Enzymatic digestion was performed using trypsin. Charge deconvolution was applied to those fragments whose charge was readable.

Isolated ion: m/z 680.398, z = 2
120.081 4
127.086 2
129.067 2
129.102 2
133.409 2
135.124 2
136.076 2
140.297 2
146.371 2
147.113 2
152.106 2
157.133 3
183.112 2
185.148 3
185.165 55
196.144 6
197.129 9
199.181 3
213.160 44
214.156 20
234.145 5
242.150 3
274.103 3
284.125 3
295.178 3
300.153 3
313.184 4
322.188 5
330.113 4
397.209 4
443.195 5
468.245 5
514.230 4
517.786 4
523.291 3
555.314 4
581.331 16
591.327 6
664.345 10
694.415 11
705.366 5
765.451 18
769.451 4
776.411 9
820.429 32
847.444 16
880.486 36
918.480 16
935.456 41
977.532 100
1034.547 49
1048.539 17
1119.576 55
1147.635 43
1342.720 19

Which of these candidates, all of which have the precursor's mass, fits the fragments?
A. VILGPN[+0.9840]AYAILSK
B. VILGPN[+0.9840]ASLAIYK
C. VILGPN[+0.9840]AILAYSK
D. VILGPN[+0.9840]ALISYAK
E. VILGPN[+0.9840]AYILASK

C fits best. Count of matched b and y ions: 10 for A, 9 for B, 13 for C, 11 for D and 10 for E.

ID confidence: 99%
Fragment matches:
mz,ion
147.113,y1
234.145,y2
397.209,y3
468.245,y4
581.331,y5
694.415,y6
765.451,y7
880.486,y8
977.532,y9
1034.547,y10
517.786,y10++
1147.635,y11
213.160,b2
129.102,y1-H2O
185.165,a2
284.125,internal PN[+0.9840]A
136.076,immonium Y